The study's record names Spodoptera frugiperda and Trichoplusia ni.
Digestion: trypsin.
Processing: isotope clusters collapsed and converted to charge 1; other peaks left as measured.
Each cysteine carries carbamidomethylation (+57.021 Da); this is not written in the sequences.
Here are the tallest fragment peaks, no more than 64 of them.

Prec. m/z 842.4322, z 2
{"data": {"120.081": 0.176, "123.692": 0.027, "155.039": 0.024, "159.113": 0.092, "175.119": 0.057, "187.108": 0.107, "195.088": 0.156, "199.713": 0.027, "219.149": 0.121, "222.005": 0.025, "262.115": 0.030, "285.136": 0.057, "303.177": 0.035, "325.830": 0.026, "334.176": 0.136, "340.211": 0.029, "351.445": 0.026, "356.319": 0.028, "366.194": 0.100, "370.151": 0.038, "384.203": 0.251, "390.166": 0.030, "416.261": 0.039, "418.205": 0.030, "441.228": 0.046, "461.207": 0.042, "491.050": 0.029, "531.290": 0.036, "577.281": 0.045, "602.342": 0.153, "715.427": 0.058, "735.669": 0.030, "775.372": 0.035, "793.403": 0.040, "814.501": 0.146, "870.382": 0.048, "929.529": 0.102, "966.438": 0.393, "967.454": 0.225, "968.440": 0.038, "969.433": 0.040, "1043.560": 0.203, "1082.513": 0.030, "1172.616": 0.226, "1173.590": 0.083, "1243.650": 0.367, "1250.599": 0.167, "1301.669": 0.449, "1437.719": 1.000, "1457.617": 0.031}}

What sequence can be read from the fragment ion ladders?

In neutral form, the 2+ precursor at m/z 842.4322 has a mass of 1682.850 Da.

The y series is read from the C-terminus and starts from water plus a proton (19.018):
y1 175.119: +156.101 = R
y2 303.177: +128.058 = Q
y3 416.261: +113.084 = L/I
y4 602.342: +186.081 = W
y5 715.427: +113.085 = L/I
y6 814.501: +99.074 = V
y7 929.529: +115.028 = D
y8 1043.560: +114.031 = N
y9 1172.616: +129.056 = E
y10 1243.650: +71.034 = A
y12 1437.719: +194.069 = perhaps G + H (order unknown)
End of the y ladder to MH+: 246.14 = perhaps F + V (order unknown)

b ladder (N-terminus first), start = proton (1.007):
b? 384.203: +383.196 = residues not identified by this step
b? 441.228: +57.025 = G
b? 870.382: +429.154 = residues not identified by this step
b? 969.433: +99.051 = V
b? 1082.513: +113.080 = L/I

From b 384.203, y 1437.719 and the neutral mass: 137.06 = H

Putting the steps together: [246.14 Da]HGAENDVLWLQR. This is not a full sequence. I and L are not distinguished.

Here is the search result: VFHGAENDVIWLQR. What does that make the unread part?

246.14 = VF (calculated 246.137)
Total: 1682.853 Da calculated, 1682.850 Da from the precursor.

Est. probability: 99%
Fragment matches: 1437.719 -> y12, 1243.650 -> y10, 384.203 -> b3, 1172.616 -> y9, 1043.560 -> y8, 120.081 -> imm. F, 1250.599 -> b11-H2O, 195.088 -> HG internal, 602.342 -> y4, 814.501 -> y6, 219.149 -> a2, 929.529 -> y7, 366.194 -> b3-H2O, 715.427 -> y5, 285.136 -> FH internal, 175.119 -> y1, 870.382 -> b8, 441.228 -> b4, 969.433 -> b9, 416.261 -> y3, 303.177 -> y2, 1082.513 -> b10